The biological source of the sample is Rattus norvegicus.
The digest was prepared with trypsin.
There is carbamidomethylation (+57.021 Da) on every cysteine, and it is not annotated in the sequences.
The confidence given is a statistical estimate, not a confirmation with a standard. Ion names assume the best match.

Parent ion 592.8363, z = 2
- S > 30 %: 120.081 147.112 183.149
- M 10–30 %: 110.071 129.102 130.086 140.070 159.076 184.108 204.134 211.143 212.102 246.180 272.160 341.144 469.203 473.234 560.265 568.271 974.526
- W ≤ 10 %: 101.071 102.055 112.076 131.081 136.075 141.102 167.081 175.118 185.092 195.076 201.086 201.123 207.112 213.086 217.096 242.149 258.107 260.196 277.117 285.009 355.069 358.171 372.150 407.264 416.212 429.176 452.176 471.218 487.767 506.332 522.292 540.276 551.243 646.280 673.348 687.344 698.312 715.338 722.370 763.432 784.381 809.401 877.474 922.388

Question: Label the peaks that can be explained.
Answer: {"y1 +K": 147.112, "y2 +I": 260.196, "y3 +F": 407.264, "y4 +V": 506.332, "y6 +EQ": 763.432, "y7 +N": 877.474, "y8 +P": 974.526, "y8^2": 487.767, "b2 +PI": 211.143, "y1-18": 129.102, "y1-17": 130.086, "a2": 183.149, "int. PNE": 341.144, "int. NEQ": 372.150, "int. PNEQ": 469.203, "int. NEQV": 471.218, "int. PNEQV": 568.271, "int. PNEQVF": 715.338, "imm Q": 101.071, "imm E": 102.055, "imm F": 120.081}

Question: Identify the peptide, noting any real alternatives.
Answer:
- PIPNEQVFIK | 99%

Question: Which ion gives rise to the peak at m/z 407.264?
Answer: That peak, m/z 407.264, is y3: the last 3 residues (FIK), charge 1+.